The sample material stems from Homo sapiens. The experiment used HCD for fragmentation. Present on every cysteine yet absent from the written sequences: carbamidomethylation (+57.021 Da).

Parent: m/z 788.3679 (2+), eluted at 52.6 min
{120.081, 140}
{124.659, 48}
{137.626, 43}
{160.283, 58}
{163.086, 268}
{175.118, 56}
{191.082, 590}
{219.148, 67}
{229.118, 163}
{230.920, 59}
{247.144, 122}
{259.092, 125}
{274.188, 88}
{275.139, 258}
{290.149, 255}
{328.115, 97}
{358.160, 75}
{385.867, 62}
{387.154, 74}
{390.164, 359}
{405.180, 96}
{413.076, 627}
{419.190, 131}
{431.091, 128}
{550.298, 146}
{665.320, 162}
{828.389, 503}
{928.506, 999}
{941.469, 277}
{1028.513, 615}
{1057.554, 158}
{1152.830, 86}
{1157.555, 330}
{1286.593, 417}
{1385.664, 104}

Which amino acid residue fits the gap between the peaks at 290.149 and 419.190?
The two peaks differ by 129.041; this matches glutamate (E), residue mass 129.043.

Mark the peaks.
175.118 y1 +R, 274.188 y2 +V, 550.298 y4 +EF, 665.320 y5 +D, 828.389 y6 +Y, 941.469 y7 +I, 1028.513 y8 +S, 1157.555 y9 +E, 1286.593 y10 +E, 1385.664 y11 +V, 191.082 b1 +[+43.0058]-F, 290.149 b2 +V, 419.190 b3 +E, 163.086 a1, 219.148 int(FV-28), 229.118 int(VE), 247.144 int(FV), 259.092 int(EE), 358.160 int(VEE), 120.081 imm F

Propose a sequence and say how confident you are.
[+43.0058]-FVEESIYDEFVR - almost certain

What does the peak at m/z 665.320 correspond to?
mz=665.320; ion=y5; description=the last 5 residues (DEFVR), charge 1+

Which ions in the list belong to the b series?
b1, b2 and b3.

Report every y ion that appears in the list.
y1, y2, y4, y5, y6, y7, y8, y9, y10 and y11.